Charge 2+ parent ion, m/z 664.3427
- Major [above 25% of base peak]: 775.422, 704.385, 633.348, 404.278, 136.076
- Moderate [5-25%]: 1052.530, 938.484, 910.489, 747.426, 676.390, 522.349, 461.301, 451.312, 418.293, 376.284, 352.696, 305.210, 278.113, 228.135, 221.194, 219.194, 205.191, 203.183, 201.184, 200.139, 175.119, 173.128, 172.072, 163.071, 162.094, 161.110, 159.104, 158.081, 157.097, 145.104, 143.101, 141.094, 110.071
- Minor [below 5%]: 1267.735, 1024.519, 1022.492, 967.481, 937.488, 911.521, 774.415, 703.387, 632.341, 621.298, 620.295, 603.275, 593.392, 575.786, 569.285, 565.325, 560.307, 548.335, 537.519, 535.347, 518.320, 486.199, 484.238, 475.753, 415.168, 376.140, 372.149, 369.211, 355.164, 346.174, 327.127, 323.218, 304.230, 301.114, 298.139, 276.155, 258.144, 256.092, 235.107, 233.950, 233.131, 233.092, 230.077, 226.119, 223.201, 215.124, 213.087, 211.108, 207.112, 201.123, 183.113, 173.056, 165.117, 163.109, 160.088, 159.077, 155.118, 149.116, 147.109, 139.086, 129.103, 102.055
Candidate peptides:
- [iTRAQ8plex]-VGGDAAYNLSG	confident
PTMs: an iTRAQ 8-plex tag on the N-terminus
Calculated mass: 1326.6722 Da
Precursor mass error: -1.1 ppm
Explained intensity: 65%
Bonds covered: 9 of 10
Source protein: Uncharacterized protein (PHATRDRAFT_50236, B7GDE6)
Protein positions: 136-146
Peak identities: 163.071: y2, 276.155: y3, 404.278: b1, 461.301: b2, 518.320: b3, 633.348: b4, 704.385: b5, 775.422: b6, 938.484: b7, 1052.530: b8, 258.144: y3-H2O, 376.284: a1, 676.390: a5, 747.426: a6, 910.489: a7, 173.056: int GD, 173.128: int LS-CO, 183.113: int LS-H2O, 200.139: int NL-CO, 201.123: int LS, 207.112: int AY-CO, 228.135: int NL, 230.077: int GGD, 235.107: int AY, 278.113: int YN, 301.114: int GGDA, 136.076: imm(Y), 305.210: whole tag

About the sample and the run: The sample was taken from Phaeodactylum tricornutum. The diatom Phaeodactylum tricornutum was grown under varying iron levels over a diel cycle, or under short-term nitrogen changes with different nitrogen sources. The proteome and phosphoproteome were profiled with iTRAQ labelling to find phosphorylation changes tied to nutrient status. Conditions of this sample: material: cells. Proteins were proteolysed with trypsin. Data were collected on LTQ Orbitrap Velos.